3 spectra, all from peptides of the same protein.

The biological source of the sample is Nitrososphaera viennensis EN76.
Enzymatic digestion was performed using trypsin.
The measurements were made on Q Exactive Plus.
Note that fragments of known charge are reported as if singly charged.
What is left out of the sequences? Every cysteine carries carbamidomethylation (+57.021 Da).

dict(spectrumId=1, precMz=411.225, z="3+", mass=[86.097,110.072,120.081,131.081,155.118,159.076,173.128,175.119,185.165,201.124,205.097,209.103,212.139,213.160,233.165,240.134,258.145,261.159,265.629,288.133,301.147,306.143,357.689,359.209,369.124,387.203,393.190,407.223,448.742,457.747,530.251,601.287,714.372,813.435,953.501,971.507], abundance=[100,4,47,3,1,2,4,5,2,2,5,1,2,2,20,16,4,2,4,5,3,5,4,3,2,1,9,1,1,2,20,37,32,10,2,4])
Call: IFGTVLAHSMR
Conf.: very high, 99%
Other candidates: none in contention
Peak assignments: 175.119 -> y1 +R; 393.190 -> y3 +SM; 530.251 -> y4 +H; 265.629 -> y4^2+; 601.287 -> y5 +A; 301.147 -> y5^2+; 714.372 -> y6 +L; 357.689 -> y6^2+; 813.435 -> y7 +V; 407.223 -> y7^2+; 457.747 -> y8^2+ +T; 971.507 -> y9 +G; 261.159 -> b2 +IF; 448.742 -> y8-H2O^2+; 953.501 -> y9-H2O; 233.165 -> a2; 131.081 -> int GT-CO; 159.076 -> int GT; 173.128 -> int TV-CO; 185.165 -> int VL-CO; 201.124 -> int TV; 205.097 -> int FG; 209.103 -> int AH; 213.160 -> int VL; 240.134 -> int GTV-H2O; 258.145 -> int GTV; 288.133 -> int FGT-H2O; 306.143 -> int FGT; 86.097 -> imm(L/I); 110.072 -> imm(H); 120.081 -> imm(F)

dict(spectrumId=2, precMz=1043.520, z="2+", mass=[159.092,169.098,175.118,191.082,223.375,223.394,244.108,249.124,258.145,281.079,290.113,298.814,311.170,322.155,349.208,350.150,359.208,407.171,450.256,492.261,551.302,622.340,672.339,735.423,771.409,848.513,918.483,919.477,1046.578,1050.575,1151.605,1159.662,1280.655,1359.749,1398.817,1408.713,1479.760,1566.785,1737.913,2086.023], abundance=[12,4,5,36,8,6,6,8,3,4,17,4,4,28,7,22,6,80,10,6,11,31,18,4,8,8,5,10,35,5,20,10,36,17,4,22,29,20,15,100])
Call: YWGLSAQETSDLIATTTTK
Conf.: very high, 99%
Other candidates: none in contention
Peak assignments: 349.208 -> y3 +TTK; 450.256 -> y4 +T; 551.302 -> y5 +T; 622.340 -> y6 +A; 735.423 -> y7 +I; 848.513 -> y8 +L; 1050.575 -> y10 +SD; 1151.605 -> y11 +T; 1280.655 -> y12 +E; 1408.713 -> y13 +Q; 1479.760 -> y14 +A; 1566.785 -> y15 +S; 350.150 -> b2 +YW; 407.171 -> b3 +G; 322.155 -> a2; 2086.023 -> precursor; 244.108 -> int WG; 258.145 -> int GLS; 159.092 -> imm(W)

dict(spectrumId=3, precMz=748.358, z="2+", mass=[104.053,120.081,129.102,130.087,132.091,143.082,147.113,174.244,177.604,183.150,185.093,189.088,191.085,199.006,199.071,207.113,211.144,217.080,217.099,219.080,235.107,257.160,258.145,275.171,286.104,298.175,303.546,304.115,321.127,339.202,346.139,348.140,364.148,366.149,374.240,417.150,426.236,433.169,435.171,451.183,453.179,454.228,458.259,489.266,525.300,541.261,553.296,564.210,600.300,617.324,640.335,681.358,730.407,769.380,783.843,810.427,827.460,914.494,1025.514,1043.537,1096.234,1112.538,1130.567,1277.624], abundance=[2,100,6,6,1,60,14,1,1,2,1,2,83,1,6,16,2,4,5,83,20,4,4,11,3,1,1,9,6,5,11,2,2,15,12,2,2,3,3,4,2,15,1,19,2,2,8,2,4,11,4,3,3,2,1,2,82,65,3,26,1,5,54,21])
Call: SMFSESPLQDVQK
Conf.: very high, 99%
Other candidates: none in contention
Peak assignments: 147.113 -> y1 +K; 275.171 -> y2 +Q; 374.240 -> y3 +V; 489.266 -> y4 +D; 617.324 -> y5 +Q; 730.407 -> y6 +L; 827.460 -> y7 +P; 914.494 -> y8 +S; 1043.537 -> y9 +E; 1130.567 -> y10 +S; 219.080 -> b2 +SM; 366.149 -> b3 +F; 453.179 -> b4 +S; 129.102 -> y1-H2O; 130.087 -> y1-NH3; 257.160 -> y2-H2O; 258.145 -> y2-NH3; 600.300 -> y5-NH3; 348.140 -> b3-H2O; 435.171 -> b4-H2O; 564.210 -> b5-H2O; 191.085 -> a2; 183.150 -> int PL-CO; 185.093 -> int SP; 189.088 -> int SE-CO; 199.071 -> int SE-H2O; 207.113 -> int FS-CO; 211.144 -> int PL; 217.080 -> int SE; 217.099 -> int FS-H2O; 235.107 -> int FS; 286.104 -> int SES-H2O; 298.175 -> int SPL; 304.115 -> int SES; 339.202 -> int PLQ; 346.139 -> int FSE-H2O; 364.148 -> int FSE; 426.236 -> int SPLQ; 451.183 -> int FSES; 454.228 -> int PLQD; 553.296 -> int PLQDV; 681.358 -> int PLQDVQ; 104.053 -> imm(M); 120.081 -> imm(F)

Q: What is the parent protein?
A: Archaeal A1A0-type ATP synthase, subunit C (atpC, A0A060HTY0).

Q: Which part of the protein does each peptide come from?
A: IFGTVLAHSMR (11-21), SMFSESPLQDVQK (194-206), YWGLSAQETSDLIATTTTK (225-243).

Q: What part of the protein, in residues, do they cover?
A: 12%, that is 43 of 353 residues.